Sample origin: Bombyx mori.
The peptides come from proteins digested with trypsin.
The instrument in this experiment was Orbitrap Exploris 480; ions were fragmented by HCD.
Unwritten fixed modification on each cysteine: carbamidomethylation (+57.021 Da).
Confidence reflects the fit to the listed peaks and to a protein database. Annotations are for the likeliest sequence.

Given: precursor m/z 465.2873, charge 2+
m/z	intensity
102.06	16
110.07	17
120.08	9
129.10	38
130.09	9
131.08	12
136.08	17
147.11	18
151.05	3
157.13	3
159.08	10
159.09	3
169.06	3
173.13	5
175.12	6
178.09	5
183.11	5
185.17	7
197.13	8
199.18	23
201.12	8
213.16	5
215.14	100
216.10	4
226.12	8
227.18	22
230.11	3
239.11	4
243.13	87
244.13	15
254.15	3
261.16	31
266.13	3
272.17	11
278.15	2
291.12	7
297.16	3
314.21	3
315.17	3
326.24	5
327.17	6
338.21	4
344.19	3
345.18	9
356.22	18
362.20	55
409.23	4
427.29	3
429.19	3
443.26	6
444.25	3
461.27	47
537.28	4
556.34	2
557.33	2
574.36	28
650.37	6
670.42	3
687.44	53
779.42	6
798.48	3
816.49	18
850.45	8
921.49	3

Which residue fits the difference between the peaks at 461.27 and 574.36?
The step is 113.09; leucine or isoleucine (L/I) has residue mass 113.08 and matches it.

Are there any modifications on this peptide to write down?
No modification to report.

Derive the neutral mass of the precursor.
Multiplying (m/z − 1.00728) by 2 gives a neutral mass of 928.560 Da.

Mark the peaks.
y1 +K 147.11 | y2 +N 261.16 | y3 +T 362.20 | y4 +V 461.27 | y5 +I 574.36 | y6 +L 687.44 | y7 +E 816.49 | b2 +LE 243.13 | b3 +L 356.22 | y1-H2O 129.10 | y1-NH3 130.09 | y2-NH3 244.13 | y3-H2O 344.19 | y3-NH3 345.18 | y4-H2O 443.26 | y5-H2O 556.34 | y5-NH3 557.33 | y7-H2O 798.48 | b3-H2O 338.21 | a2 215.14 | internal-VT-CO 173.13 | internal-VT-H2O 183.11 | internal-IV-CO 185.17 | internal-LI-CO 199.18 | internal-VT 201.12 | internal-IV 213.16 | internal-TN 216.10 | internal-LI 227.18 | internal-VTN-H2O 297.16 | internal-IVT 314.21 | internal-VTN 315.17 | internal-LIV 326.24 | internal-LIVT 427.29 | Imm-E 102.06

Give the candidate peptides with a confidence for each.
LELIVTNK
Probability correct: 0.99
Another precursor seems to contribute: SAILSAAELQHPR [z=3] - b2 159.08 | y1 175.12 | y2 272.17 | y3 409.23 | y5 650.37 | y6 779.42 | y7 850.45 | y8 921.49